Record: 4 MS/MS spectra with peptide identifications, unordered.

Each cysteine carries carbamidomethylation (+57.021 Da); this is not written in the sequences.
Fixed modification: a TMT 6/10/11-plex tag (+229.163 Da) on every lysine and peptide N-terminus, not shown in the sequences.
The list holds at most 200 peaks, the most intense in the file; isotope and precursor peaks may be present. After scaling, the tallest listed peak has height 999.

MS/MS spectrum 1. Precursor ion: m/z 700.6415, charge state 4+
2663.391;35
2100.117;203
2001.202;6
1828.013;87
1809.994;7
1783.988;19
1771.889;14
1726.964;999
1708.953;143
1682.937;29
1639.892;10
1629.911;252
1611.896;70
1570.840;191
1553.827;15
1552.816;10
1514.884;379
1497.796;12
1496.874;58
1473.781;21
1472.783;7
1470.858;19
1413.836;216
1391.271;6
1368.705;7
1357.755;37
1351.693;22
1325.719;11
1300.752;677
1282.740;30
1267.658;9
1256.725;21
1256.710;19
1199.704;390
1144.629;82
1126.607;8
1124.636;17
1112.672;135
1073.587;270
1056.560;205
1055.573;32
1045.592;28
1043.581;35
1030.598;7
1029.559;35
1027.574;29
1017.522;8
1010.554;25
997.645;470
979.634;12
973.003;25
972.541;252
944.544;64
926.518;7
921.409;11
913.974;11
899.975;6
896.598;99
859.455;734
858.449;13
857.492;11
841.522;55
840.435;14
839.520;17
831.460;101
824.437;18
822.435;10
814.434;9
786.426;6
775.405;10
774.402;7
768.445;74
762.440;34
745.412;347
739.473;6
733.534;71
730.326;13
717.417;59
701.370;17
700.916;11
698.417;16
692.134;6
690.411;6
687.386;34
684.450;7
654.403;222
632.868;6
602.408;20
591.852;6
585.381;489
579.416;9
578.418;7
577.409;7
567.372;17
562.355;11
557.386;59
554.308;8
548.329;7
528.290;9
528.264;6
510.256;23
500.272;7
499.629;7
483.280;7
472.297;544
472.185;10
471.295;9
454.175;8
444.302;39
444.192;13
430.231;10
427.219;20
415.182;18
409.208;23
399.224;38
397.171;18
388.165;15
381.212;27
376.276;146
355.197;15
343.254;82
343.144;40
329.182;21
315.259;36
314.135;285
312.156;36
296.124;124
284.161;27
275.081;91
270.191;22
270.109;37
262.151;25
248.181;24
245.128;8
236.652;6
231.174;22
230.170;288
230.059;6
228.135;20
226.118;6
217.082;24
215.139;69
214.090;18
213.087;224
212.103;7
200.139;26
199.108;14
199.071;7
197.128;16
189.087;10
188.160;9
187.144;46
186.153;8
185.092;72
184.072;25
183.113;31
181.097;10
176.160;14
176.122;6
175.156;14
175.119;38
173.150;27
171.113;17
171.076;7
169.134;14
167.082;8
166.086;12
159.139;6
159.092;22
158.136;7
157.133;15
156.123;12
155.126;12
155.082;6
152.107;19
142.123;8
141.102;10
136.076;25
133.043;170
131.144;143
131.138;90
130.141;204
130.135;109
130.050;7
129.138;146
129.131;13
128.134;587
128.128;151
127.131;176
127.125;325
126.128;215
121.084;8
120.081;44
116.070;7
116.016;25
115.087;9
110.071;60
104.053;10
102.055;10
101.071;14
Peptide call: LEICNLTPDTLTSDTYKK
Estimated confidence: confident, 99%
What each peak is: {"1726.964": "y(11)", "859.455": "b(5)", "1300.752": "y(7)", "128.134": "reporter ion", "472.297": "b(2)", "585.381": "b(3)", "997.645": "y(4)", "1199.704": "y(6)", "1514.884": "y(9)", "745.412": "b(4)", "127.125": "reporter ion", "230.170": "whole tag", "314.135": "internal-TPD", "1073.587": "b(7)", "1629.911": "y(10)", "972.541": "b(6)", "213.087": "internal-PD", "1413.836": "y(8)", "126.128": "reporter ion", "1056.560": "b(7)-NH3", "130.141": "reporter ion", "127.131": "reporter ion", "133.043": "C(cam) immonium", "128.128": "reporter ion", "129.138": "reporter ion", "376.276": "y(1)", "1708.953": "y(11)-H2O", "131.144": "reporter ion", "1112.672": "y(5)", "296.124": "internal-TPD-H2O", "130.135": "reporter ion", "831.460": "a(5)", "896.598": "y(3)", "275.081": "internal-CN", "131.138": "reporter ion", "1828.013": "y(12)", "343.254": "b(1)", "185.092": "internal-PD-CO", "733.534": "y(2)", "1611.896": "y(10)-H2O", "215.139": "internal-LT", "944.544": "a(6)", "717.417": "a(4)", "557.386": "a(3)", "1496.874": "y(9)-H2O", "187.144": "internal-LT-CO", "444.302": "a(2)", "315.259": "a(1)", "1055.573": "b(7)-H2O", "1282.740": "y(7)-H2O", "1045.592": "a(7)", "200.139": "internal-NL-CO", "136.076": "Y immonium", "217.082": "internal-DT", "231.174": "whole tag iso1", "329.182": "internal-NLT", "427.219": "internal-LTPD", "228.135": "internal-NL", "214.090": "internal-PD iso1", "415.182": "internal-TPDT", "567.372": "b(3)-H2O", "171.113": "internal-TP-CO", "698.417": "y(8)-H2O++", "197.128": "internal-LT-H2O", "388.165": "internal-ICN", "199.108": "internal-TP", "129.131": "reporter ion", "979.634": "y(4)-H2O", "102.055": "E immonium", "181.097": "internal-TP-H2O", "189.087": "internal-TS", "1267.658": "b(9)-H2O", "199.071": "internal-DT-H2O", "1368.705": "b(10)-H2O", "548.329": "y(5)-NH3++", "171.076": "internal-TS-H2O", "1809.994": "y(12)-H2O", "528.264": "internal-PDTLT"}

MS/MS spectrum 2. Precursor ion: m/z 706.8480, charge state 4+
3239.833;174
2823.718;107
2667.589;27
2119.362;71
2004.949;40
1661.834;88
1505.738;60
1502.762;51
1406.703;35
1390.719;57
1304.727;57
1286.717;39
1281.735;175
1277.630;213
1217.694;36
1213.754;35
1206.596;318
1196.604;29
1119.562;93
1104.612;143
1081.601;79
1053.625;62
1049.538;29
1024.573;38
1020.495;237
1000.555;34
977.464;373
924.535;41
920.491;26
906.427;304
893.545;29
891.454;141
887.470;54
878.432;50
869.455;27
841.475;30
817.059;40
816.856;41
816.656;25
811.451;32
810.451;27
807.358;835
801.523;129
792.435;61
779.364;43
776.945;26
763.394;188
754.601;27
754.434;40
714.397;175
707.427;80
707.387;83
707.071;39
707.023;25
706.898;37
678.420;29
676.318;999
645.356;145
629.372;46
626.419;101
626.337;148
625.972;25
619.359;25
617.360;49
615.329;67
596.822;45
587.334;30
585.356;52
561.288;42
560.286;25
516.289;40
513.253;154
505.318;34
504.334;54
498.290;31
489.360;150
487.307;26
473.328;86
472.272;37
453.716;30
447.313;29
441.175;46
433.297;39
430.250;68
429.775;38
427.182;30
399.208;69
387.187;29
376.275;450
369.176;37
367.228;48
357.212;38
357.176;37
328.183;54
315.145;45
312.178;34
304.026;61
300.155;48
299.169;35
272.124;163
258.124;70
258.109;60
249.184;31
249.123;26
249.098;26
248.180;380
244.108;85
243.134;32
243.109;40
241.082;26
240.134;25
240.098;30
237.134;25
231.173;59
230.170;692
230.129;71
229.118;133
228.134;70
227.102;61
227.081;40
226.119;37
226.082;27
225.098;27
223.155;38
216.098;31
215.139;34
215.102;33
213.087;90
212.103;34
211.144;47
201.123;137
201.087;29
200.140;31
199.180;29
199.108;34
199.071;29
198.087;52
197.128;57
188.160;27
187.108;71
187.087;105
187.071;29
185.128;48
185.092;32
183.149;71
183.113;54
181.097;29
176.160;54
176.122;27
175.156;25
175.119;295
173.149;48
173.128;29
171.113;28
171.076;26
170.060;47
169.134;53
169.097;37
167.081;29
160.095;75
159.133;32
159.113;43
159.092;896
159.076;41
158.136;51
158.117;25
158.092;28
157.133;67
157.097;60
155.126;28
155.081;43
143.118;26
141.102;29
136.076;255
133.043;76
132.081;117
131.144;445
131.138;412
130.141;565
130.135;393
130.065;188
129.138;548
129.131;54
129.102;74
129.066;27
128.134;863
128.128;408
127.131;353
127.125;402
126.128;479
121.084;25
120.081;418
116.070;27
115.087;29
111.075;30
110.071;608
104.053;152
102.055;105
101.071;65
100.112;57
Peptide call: AEMDMVAWGVDLASVEQHINSHR
Estimated confidence: confident, 99%
What each peak is: {"676.318": "b(4)", "159.092": "W immonium", "128.134": "reporter ion", "807.358": "b(5)", "230.170": "whole tag", "110.071": "H immonium", "130.141": "reporter ion", "129.138": "reporter ion", "126.128": "reporter ion", "131.144": "reporter ion", "131.138": "reporter ion", "128.128": "reporter ion", "127.125": "reporter ion", "130.135": "reporter ion", "977.464": "b(7)", "127.131": "reporter ion", "1206.596": "y(10)", "906.427": "b(6)", "175.119": "y(1)", "1020.495": "y(8)", "1277.630": "y(11)", "763.394": "y(6)", "272.124": "internal-GVD", "513.253": "y(4)", "104.053": "M immonium", "626.337": "y(5)", "891.454": "y(7)", "201.123": "internal-DL-CO", "229.118": "internal-DL", "102.055": "E immonium", "1119.562": "y(9)", "1661.834": "y(15)", "244.108": "internal-WG", "160.095": "W immonium iso1", "129.102": "internal-GV-CO", "187.108": "internal-SV", "230.129": "internal-AW-CO", "258.124": "internal-AW", "228.134": "internal-IN", "399.208": "y(3)", "430.250": "b(2)", "157.133": "internal-LA-CO", "101.071": "Q immonium", "258.109": "internal-EQ", "1505.738": "y(13)", "157.097": "internal-GV", "231.173": "whole tag iso1", "1390.719": "y(12)", "129.131": "reporter ion", "878.432": "a(6)", "300.155": "internal-DLA", "185.128": "internal-LA", "315.145": "internal-AWG", "779.364": "a(5)", "159.113": "internal-SV-CO", "561.288": "b(3)", "159.076": "internal-AS", "169.097": "internal-SV-H2O", "357.176": "internal-VEQ", "312.178": "y(2)", "215.102": "internal-VD", "200.140": "internal-IN-CO", "111.075": "H immonium iso1", "240.098": "internal-EQ-H2O", "387.187": "internal-DLAS", "158.092": "y(1)-NH3", "171.113": "internal-VA", "176.122": "y(1) iso1", "225.098": "internal-SH", "143.118": "internal-VA-CO", "560.286": "y(9)++"}

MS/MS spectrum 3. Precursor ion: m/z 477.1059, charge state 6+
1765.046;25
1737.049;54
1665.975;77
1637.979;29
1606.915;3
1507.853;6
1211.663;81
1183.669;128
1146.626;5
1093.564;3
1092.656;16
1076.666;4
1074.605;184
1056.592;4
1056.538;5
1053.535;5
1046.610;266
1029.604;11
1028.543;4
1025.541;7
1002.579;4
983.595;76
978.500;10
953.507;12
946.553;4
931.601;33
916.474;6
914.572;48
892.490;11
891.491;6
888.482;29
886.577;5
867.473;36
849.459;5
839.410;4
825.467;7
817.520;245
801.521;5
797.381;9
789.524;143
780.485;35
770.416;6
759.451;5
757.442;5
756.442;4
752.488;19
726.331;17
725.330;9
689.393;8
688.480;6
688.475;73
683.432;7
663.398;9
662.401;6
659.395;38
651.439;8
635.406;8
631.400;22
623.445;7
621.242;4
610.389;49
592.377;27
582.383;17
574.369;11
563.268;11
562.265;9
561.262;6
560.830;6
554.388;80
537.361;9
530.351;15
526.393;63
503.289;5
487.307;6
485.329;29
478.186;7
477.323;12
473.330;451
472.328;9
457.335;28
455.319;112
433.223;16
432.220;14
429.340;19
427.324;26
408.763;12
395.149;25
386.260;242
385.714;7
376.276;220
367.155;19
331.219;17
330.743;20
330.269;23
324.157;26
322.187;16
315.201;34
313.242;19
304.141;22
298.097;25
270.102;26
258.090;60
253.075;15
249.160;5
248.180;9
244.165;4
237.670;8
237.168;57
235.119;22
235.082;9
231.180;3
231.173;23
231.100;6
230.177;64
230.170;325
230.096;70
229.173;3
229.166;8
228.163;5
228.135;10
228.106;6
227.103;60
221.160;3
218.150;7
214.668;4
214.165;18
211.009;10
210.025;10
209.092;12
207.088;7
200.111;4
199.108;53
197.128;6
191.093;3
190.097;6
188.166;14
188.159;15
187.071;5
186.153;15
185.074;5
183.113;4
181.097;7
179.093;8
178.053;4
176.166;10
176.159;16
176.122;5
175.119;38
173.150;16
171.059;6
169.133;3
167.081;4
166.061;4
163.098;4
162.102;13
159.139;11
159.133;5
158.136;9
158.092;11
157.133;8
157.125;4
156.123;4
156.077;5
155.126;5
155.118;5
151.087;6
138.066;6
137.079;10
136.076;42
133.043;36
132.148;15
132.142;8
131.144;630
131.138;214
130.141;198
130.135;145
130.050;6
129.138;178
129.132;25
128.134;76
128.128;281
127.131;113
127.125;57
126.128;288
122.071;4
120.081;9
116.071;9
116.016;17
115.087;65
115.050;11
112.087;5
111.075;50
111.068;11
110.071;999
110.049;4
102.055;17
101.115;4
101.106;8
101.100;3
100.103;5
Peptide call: TKEPCHPKVPEPCHPK
Estimated confidence: confident, 99%
What each peak is: {"110.071": "H immonium", "131.144": "reporter ion", "473.330": "y(2)", "230.170": "whole tag", "126.128": "reporter ion", "128.128": "reporter ion", "1046.610": "a(5)", "817.520": "b(3)", "376.276": "y(1)", "131.138": "reporter ion", "130.141": "reporter ion", "1074.605": "b(5)", "129.138": "reporter ion", "130.135": "reporter ion", "789.524": "a(3)", "1183.669": "a(6)", "127.131": "reporter ion", "455.319": "y(2)-H2O", "1211.663": "b(6)", "554.388": "internal-PKV", "1665.975": "b(8)", "128.134": "reporter ion", "688.475": "b(2)", "230.096": "internal-PC-CO", "227.103": "internal-EP", "258.090": "internal-PC", "237.168": "y(2)++", "127.125": "reporter ion", "1737.049": "a(9)", "199.108": "internal-EP-CO", "111.075": "H immonium iso1", "610.389": "y(3)", "914.572": "b(4)", "133.043": "C(cam) immonium", "867.473": "y(5)", "780.485": "internal-PKVPE", "1637.979": "a(8)", "457.335": "internal-KV", "592.377": "y(3)-H2O", "270.102": "internal-CH-CO", "324.157": "internal-PEP", "298.097": "internal-CH", "129.132": "reporter ion", "1765.046": "b(9)", "395.149": "internal-PCH", "231.173": "whole tag iso1", "235.119": "internal-HP", "429.340": "internal-KV-CO", "331.219": "b(1)", "102.055": "E immonium", "132.148": "reporter ion iso1", "209.092": "internal-EP-H2O", "978.500": "y(6)-H2O", "132.142": "reporter ion iso1", "651.439": "internal-PKVP", "237.670": "y(2)++ iso1", "385.714": "y(4)++", "683.432": "internal-KVPE", "770.416": "y(4)", "197.128": "internal-VP", "231.100": "internal-PC-CO iso1", "228.106": "internal-EP iso1", "487.307": "internal-KE", "849.459": "internal-PCHPK", "886.577": "a(4)", "621.242": "internal-PEPCH", "200.111": "internal-EP-CO iso1", "1056.592": "b(5)-H2O", "1093.564": "y(7)", "169.133": "internal-VP-CO"}

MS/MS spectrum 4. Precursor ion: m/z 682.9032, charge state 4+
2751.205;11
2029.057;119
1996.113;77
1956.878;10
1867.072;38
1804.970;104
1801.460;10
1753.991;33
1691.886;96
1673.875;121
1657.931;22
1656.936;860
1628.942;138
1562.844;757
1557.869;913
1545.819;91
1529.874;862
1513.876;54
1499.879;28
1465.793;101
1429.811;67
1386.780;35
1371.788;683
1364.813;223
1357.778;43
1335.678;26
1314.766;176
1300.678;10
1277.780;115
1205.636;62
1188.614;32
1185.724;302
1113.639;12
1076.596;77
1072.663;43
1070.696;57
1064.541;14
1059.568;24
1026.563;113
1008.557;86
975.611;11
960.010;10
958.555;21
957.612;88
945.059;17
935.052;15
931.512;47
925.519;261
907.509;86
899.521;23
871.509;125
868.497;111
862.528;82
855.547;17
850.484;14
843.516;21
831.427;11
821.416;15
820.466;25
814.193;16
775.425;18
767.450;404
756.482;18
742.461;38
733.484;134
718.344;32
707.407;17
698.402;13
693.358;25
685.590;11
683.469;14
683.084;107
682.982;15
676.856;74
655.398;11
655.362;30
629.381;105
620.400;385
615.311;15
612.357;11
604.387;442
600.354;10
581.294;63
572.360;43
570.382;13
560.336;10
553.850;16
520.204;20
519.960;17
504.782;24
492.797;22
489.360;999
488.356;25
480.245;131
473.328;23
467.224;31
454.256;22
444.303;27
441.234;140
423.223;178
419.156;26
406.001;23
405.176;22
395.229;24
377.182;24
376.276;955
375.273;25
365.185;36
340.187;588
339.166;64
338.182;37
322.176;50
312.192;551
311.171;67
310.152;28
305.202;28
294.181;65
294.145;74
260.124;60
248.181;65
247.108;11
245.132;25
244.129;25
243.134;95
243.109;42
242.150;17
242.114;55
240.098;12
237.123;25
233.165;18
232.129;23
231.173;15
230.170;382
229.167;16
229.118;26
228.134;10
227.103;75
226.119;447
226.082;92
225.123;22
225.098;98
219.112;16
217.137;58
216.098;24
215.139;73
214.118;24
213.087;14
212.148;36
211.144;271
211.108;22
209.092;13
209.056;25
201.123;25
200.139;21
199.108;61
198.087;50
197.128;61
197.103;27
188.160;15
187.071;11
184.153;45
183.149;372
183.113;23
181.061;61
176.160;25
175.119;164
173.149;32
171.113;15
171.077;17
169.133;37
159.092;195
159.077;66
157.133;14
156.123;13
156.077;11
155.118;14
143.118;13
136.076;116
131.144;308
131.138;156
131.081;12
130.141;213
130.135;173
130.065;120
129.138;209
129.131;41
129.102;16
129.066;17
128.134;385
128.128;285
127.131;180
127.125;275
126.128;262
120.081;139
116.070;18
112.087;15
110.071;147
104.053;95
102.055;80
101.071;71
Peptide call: EQIKLDEGWVPLEIMIK
Estimated confidence: confident, 99%
What each peak is: {"489.360": "y(2)", "376.276": "y(1)", "1557.869": "b(9)", "1529.874": "a(9)", "1656.936": "b(10)", "1371.788": "b(8)", "340.187": "internal-PLE", "620.400": "y(3)", "128.134": "reporter ion", "230.170": "whole tag", "131.144": "reporter ion", "1185.724": "b(6)", "128.128": "reporter ion", "127.125": "reporter ion", "126.128": "reporter ion", "925.519": "b(12)-NH3++", "130.141": "reporter ion", "129.138": "reporter ion", "159.092": "W immonium", "127.131": "reporter ion", "1314.766": "b(7)", "130.135": "reporter ion", "131.138": "reporter ion", "1628.942": "a(10)", "733.484": "y(4)", "868.497": "b(11)-H2O++", "104.053": "M immonium", "957.612": "b(4)", "862.528": "y(5)", "102.055": "E immonium", "1996.113": "b(13)", "101.071": "Q immonium", "1070.696": "b(5)", "322.176": "internal-PLE-H2O", "1072.663": "y(7)", "572.360": "a(3)", "129.131": "reporter ion", "1867.072": "b(12)", "1753.991": "b(11)", "820.466": "b(10)-NH3++", "1657.931": "b(10) iso1", "231.173": "whole tag iso1", "975.611": "y(6)", "600.354": "b(3)"}

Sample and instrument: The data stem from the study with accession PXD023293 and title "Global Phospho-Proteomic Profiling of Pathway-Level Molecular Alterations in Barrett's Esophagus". The sample was sourced from Homo sapiens. The proteins underwent trypsin digestion. Spectra were acquired on Q Exactive HF-X. Fragment m/z values are singly charged equivalents where a charge could be assigned, and as recorded otherwise.